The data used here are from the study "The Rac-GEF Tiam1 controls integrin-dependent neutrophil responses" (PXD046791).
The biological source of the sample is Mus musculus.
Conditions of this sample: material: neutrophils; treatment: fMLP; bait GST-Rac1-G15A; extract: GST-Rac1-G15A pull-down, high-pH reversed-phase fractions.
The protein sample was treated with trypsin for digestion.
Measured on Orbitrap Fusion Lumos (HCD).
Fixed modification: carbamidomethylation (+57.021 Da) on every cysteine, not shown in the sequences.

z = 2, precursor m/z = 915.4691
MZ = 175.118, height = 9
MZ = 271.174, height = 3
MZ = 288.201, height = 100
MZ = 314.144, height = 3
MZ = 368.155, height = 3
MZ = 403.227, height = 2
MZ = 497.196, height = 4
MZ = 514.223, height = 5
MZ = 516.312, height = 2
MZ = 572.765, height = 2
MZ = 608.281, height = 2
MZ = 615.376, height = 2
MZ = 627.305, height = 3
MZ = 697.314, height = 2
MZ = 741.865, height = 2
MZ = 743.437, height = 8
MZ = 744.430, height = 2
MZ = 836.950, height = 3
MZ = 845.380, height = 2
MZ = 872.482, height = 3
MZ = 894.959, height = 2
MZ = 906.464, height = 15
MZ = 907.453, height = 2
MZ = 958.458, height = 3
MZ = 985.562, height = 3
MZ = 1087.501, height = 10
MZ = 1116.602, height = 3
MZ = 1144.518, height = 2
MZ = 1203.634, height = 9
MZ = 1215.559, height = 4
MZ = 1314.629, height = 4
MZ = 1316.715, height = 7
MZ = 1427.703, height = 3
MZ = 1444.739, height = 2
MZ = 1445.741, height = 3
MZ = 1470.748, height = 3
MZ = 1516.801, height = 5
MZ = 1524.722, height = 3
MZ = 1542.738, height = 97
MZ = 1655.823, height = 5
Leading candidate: (+27.99)-ERAEISMLEGAVLDIR
Certainty: fairly high, 85%
Not ruled out: none
Formula: C77H132N22O27S; Monoisotopic mass: 1828.9353 Da; Precursor mass error: -6.4 ppm; Share of listed intensity explained: 96%; Species: Schistosoma japonicum; Observed mass: 1828.924 Da; Residues whose order the peaks leave open: A3-E4
Peak labels:
y1: 175.118
y2-NH3: 271.174
y2: 288.201
b2: 314.144
b3-NH3: 368.155
y3: 403.227
b4-NH3: 497.196
b4: 514.223
y4: 516.312
b10 2+: 572.765
b11 2+: 608.281
y5: 615.376
b5: 627.305
b6-NH3: 697.314
y7: 743.437
y15 2+: 836.950
b7: 845.380
y8: 872.482
parent-H2O 2+: 906.464
b8: 958.458
y9: 985.562
b9: 1087.501
y10: 1116.602
b10: 1144.518
y11: 1203.634
b11: 1215.559
b12: 1314.629
y12: 1316.715
b13: 1427.703
y14: 1516.801
b14-H2O: 1524.722
b14: 1542.738
b15: 1655.823